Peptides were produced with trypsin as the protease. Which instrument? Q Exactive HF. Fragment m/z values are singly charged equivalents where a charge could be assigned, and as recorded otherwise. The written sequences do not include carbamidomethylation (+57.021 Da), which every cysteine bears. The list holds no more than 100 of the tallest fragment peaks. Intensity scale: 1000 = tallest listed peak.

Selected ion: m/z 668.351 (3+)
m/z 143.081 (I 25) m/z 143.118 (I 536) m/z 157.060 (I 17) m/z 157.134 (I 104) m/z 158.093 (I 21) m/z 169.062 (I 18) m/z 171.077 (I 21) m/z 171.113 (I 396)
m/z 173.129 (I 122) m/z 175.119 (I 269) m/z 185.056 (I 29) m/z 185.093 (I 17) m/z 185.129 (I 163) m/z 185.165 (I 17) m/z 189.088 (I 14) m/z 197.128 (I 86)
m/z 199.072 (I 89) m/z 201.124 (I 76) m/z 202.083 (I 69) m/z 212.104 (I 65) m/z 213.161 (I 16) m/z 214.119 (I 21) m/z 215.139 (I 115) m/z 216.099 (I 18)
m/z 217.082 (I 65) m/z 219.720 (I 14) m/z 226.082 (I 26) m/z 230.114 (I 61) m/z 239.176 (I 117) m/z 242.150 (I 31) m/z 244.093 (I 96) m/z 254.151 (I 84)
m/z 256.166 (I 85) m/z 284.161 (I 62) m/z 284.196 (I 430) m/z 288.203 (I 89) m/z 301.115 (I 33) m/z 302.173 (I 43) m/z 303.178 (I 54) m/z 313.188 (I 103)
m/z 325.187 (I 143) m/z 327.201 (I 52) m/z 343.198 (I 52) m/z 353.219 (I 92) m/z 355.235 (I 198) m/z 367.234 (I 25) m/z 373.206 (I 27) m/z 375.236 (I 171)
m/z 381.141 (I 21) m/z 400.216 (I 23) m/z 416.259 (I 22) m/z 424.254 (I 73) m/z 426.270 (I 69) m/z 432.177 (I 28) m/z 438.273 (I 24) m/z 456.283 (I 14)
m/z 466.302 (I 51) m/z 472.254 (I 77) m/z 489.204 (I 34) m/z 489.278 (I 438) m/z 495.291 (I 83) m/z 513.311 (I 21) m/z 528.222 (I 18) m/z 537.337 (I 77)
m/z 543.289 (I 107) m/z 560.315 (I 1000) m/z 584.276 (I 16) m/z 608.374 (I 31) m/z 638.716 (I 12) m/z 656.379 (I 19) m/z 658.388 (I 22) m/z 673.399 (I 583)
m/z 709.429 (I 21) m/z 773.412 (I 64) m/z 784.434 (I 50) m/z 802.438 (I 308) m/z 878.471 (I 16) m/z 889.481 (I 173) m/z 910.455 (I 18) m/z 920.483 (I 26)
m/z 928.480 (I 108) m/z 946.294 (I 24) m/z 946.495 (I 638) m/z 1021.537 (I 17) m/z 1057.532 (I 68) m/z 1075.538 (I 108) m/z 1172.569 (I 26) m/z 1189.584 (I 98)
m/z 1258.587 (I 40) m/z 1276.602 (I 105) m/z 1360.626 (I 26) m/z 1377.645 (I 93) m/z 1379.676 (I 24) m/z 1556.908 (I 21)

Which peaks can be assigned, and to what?
143.081	int AA
143.118	a2
157.134	int IA-CO
158.093	y1-NH3
171.077	int TS-H2O
171.113	b2
173.129	int SI-CO
175.119	y1
185.129	int IA
185.165	int VI-CO
189.088	int TS
197.128	int IT-H2O
199.072	int SE-H2O
201.124	int SI
202.083	int SN
212.104	int AAS-H2O
213.161	int VI
215.139	int IT
216.099	int NE-CO
217.082	int SE
226.082	int NE-H2O
230.114	int AAS
244.093	int NE
256.166	int IAA
284.161	int SIT-H2O
284.196	b3
288.203	y2
301.115	int NEG
302.173	int SIT
343.198	int IAAS
355.235	b4
373.206	int ASIT
375.236	y3
426.270	b5
472.254	y4-NH3
489.278	y4
495.291	b6-H2O
513.311	b6
543.289	y5-NH3
560.315	y5
608.374	b7-H2O
656.379	y6-NH3
673.399	y6
709.429	b8-H2O
784.434	y7-H2O
802.438	y7
889.481	y8
928.480	y9-H2O
946.495	y9
1075.538	y10
1172.569	y11-NH3
1189.584	y11
1258.587	y12-H2O
1276.602	y12
1360.626	y13-NH3
1377.645	y13

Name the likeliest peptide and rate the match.
1) AVIAASITSNEGSELANSIR [high]

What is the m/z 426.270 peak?
That's b5 at m/z 426.270, in other words the first 5 residues (AVIAA), charge 1+.

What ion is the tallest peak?
At m/z 560.315: y5, corresponding to the last 5 residues (ANSIR), charge 1+.

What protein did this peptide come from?
H/ACA ribonucleoprotein complex subunit 2 (BJF96_g2612, A0A2J8E0K2), residues 95 to 114.